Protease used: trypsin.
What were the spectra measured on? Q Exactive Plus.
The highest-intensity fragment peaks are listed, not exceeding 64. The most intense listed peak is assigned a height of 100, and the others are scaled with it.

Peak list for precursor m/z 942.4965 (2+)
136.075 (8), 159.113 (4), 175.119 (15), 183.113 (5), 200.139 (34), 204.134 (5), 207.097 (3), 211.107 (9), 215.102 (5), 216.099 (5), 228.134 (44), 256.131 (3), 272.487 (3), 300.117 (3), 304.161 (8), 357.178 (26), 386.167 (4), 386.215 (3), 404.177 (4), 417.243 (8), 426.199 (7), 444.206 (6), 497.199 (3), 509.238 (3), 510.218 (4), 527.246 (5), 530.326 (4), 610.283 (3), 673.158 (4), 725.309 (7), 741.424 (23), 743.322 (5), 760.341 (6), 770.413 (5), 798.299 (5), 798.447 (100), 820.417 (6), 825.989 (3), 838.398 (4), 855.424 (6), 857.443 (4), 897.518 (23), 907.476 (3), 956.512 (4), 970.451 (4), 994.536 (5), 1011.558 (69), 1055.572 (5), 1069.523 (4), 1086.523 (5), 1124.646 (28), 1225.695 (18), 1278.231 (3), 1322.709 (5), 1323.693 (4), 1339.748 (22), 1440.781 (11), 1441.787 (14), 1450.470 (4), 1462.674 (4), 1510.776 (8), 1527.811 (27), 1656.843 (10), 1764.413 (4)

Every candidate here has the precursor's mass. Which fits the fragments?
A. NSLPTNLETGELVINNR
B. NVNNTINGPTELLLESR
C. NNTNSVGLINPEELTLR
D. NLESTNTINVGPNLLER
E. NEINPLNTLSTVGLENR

D
For the b and y ions, the match counts are 1 for A, 1 for B, 2 for C, 19 for D and 3 for E.

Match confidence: almost certain
Peak assignments:
175.12	y1
200.14	a2
211.11	b2-NH3
216.10	int. TN
228.13	b2
304.16	y2
357.18	b3
404.18	int. STNT
417.24	y3
426.20	b4-H2O
444.21	b4
527.25	b5-H2O
530.33	y4
741.42	y6
743.32	b7-NH3
760.34	b7
798.45	y7
820.42	y15-NH3++
855.42	b8-H2O
897.52	y8
970.45	b9-NH3
994.54	y9-NH3
1011.56	y9
1069.52	b10-NH3
1086.52	b10
1124.65	y10
1225.70	y11
1322.71	y12-NH3
1339.75	y12
1440.78	y13
1441.79	y13 isotope
1510.78	y14-NH3
1527.81	y14
1656.84	y15